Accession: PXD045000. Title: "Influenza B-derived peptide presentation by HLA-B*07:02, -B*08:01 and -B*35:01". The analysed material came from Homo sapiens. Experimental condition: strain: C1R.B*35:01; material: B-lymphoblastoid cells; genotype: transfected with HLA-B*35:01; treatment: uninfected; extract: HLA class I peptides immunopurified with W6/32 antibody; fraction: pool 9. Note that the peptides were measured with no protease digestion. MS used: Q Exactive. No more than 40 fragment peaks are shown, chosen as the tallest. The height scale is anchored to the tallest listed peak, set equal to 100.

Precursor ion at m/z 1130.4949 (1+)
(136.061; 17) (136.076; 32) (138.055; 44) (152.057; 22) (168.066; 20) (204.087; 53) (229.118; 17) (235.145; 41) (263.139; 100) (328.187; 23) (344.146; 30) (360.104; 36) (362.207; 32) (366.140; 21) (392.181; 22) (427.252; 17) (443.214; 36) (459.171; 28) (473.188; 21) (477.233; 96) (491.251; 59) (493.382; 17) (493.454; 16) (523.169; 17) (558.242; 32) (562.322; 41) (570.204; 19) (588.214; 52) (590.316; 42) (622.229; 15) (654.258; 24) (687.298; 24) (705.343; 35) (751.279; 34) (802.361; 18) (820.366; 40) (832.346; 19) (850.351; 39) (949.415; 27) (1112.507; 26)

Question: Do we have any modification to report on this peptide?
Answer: No.

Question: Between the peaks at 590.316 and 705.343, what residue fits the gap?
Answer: The gap equals 115.027 and corresponds to aspartate (D), which has a residue mass of 115.027.

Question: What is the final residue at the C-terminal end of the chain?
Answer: Residue: tyrosine (Y).

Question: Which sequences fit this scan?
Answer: YVVDLDDEY - firm, 99%

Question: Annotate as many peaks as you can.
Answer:
654.258  y5
263.139  b2 +YV
362.207  b3 +V
477.233  b4 +D
590.316  b5 +L
705.343  b6 +D
820.366  b7 +D
949.415  b8 +E
523.169  y4-H2O
751.279  y6-H2O
850.351  y7-H2O
802.361  b7-H2O
235.145  a2
562.322  a5
229.118  internal-DL
328.187  internal-VDL
344.146  internal-DLD
360.104  internal-DDE
427.252  internal-VVDL
443.214  internal-VDLD
459.171  internal-DLDD
473.188  internal-LDDE
136.076  Imm-Y

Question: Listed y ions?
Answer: y5.

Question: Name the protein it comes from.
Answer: Protein Red (IK, Q13123), residues 239 to 247.